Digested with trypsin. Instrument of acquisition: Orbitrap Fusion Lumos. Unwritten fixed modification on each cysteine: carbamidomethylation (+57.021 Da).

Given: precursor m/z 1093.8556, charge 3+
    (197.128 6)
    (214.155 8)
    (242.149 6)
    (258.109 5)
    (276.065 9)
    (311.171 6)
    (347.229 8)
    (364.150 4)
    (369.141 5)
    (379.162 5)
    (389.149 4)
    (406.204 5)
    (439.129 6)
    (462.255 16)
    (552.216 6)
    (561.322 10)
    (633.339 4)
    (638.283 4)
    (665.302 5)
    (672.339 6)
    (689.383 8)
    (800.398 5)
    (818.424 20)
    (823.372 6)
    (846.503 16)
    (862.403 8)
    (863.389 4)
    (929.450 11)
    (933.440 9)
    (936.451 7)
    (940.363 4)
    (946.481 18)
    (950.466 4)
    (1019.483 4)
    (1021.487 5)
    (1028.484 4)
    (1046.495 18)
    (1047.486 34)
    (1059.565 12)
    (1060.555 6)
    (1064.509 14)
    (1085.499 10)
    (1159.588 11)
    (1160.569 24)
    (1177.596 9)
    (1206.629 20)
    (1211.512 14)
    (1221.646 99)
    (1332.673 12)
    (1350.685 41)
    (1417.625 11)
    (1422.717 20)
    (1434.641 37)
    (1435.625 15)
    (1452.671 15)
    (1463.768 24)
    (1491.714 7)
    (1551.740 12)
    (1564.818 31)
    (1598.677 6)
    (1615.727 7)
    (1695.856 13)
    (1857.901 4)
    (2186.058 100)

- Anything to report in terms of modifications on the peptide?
  No reportable modification.

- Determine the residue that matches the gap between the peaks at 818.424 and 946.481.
  A residue mass of 128.059, that of glutamine (Q), matches the observed gap of 128.057.

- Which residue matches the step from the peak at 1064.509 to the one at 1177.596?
  Delta = 113.087; match: leucine or isoleucine (L/I) (residue mass 113.084).

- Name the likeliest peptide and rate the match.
  #1 QIGTIHNDANLCDYLESEFLQEQVDSIK 99%

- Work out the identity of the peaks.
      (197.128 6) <none>
    (214.155 8) <a2+>
    (242.149 6) <b2+>
    (258.109 5) <int(QE)>
    (276.065 9) <int(CD)>
    (311.171 6) <none>
    (347.229 8) <y3+>
    (364.150 4) <int(SEF)>
    (369.141 5) <none>
    (379.162 5) <none>
    (389.149 4) <int(LCD)>
    (406.204 5) <none>
    (439.129 6) <int(CDY)>
    (462.255 16) <y4+>
    (552.216 6) <none>
    (561.322 10) <y5+>
    (633.339 4) <b6-NH3+>
    (638.283 4) <none>
    (665.302 5) <none>
    (672.339 6) <none>
    (689.383 8) <y6+>
    (800.398 5) <none>
    (818.424 20) <y7+>
    (823.372 6) <none>
    (846.503 16) <none>
    (862.403 8) <b8-NH3+>
    (863.389 4) <none>
    (929.450 11) <y8-NH3+>
    (933.440 9) <b9-NH3+>
    (936.451 7) <none>
    (940.363 4) <none>
    (946.481 18) <y8+>
    (950.466 4) <b9+>
    (1019.483 4) <none>
    (1021.487 5) <none>
    (1028.484 4) <none>
    (1046.495 18) <b10-H2O+>
    (1047.486 34) <b10-NH3+>
    (1059.565 12) <y9+>
    (1060.555 6) <none>
    (1064.509 14) <b10+>
    (1085.499 10) <none>
    (1159.588 11) <b11-H2O+>
    (1160.569 24) <b11-NH3+>
    (1177.596 9) <b11+>
    (1206.629 20) <y10+>
    (1211.512 14) <none>
    (1221.646 99) <none>
    (1332.673 12) <none>
    (1350.685 41) <none>
    (1417.625 11) <none>
    (1422.717 20) <y12+>
    (1434.641 37) <b13-H2O+>
    (1435.625 15) <b13-NH3+>
    (1452.671 15) <none>
    (1463.768 24) <none>
    (1491.714 7) <none>
    (1551.740 12) <y13+>
    (1564.818 31) <none>
    (1598.677 6) <b14-NH3+>
    (1615.727 7) <b14+>
    (1695.856 13) <none>
    (1857.901 4) <none>
    (2186.058 100) <none>

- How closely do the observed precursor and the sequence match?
  Expected m/z 1093.8540; deviation +1.5 ppm.

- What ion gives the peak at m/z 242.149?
  m/z: 242.149 | Ion: b2+ | Description: the first 2 residues (QI), charge 1+

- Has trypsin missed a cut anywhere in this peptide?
  None were missed.

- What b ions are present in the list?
  b2, b9, b10, b11 and b14.